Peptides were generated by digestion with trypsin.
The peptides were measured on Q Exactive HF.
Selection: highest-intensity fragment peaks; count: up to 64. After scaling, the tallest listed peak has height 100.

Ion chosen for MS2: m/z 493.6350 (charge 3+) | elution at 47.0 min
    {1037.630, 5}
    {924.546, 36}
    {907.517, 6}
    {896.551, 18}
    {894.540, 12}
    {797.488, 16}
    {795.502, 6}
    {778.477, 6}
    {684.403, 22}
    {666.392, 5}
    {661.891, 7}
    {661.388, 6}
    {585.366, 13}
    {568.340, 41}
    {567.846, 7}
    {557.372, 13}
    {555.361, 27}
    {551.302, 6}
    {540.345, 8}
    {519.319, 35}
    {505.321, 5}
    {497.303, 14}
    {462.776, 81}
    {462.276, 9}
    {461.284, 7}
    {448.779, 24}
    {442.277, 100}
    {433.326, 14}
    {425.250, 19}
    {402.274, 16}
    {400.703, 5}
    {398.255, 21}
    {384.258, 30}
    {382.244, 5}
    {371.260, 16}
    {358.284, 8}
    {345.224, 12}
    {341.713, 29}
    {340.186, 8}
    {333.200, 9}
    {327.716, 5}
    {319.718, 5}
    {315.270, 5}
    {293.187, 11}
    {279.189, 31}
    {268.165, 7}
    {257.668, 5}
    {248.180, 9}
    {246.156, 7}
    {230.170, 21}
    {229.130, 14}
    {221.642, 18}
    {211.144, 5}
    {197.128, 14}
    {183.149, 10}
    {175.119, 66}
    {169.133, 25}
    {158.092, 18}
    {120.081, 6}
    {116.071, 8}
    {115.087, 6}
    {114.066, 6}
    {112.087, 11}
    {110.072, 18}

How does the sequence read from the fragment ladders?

Neutral precursor mass: 1477.883 Da, from m/z 493.6350 at charge 3+.

y series, reading in from the C-terminus, initial value water plus a proton (19.018):
y1 175.119: +156.101 = R
y2 246.156: +71.037 = A
y3 345.224: +99.068 = V
y4 442.277: +97.053 = P
y5 555.361: +113.084 = L/I
y6 684.403: +129.042 = E
y7 797.488: +113.085 = L/I
y8 894.540: +97.052 = P
Final y -> MH+: 584.35 = residues left unassigned

From the N-terminus, the b series, with one proton (1.007) as its origin:
b ion 585.366: +584.359 = residues left unassigned
b ion 795.502: +210.136 = possibly L/I + P (order not shown)
b ion 924.546: +129.044 = E
b ion 1037.630: +113.084 = L/I

Sequence with mass gaps: [gap 584.359]PLELPVAR. Read L as L or I.

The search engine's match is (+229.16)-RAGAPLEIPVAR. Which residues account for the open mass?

(+229.16)-RAGA accounts for the 584.359 gap (calc. 584.360).
Whole peptide: calculated 1477.893 Da, measured 1477.883.

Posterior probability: 99%
Peak labels:
442.277 → y4
462.776 → b7^2
175.119 → y1
568.340 → b4-NH3
924.546 → b7
519.319 → b8^2
341.713 → b5^2
555.361 → y5
169.133 → internal-PV-CO
684.403 → y6
398.255 → b6^2
230.170 → tag ion
425.250 → y4-NH3
896.551 → a7
158.092 → y1-NH3
221.642 → y4^2
797.488 → y7
197.128 → internal-PV
497.303 → b3-NH3
229.130 → y2-NH3
585.366 → b4
557.372 → a4
894.540 → y8
345.224 → y3
293.187 → b4^2
112.087 → imm R-NH3
183.149 → internal-PL-CO
333.200 → b5-NH3^2
340.186 → internal-PLE
246.156 → y2
268.165 → internal-PVA
567.846 → b9^2
907.517 → b7-NH3
795.502 → b6
778.477 → b6-NH3
257.668 → b3^2
666.392 → y6-H2O
211.144 → internal-PL
1037.630 → b8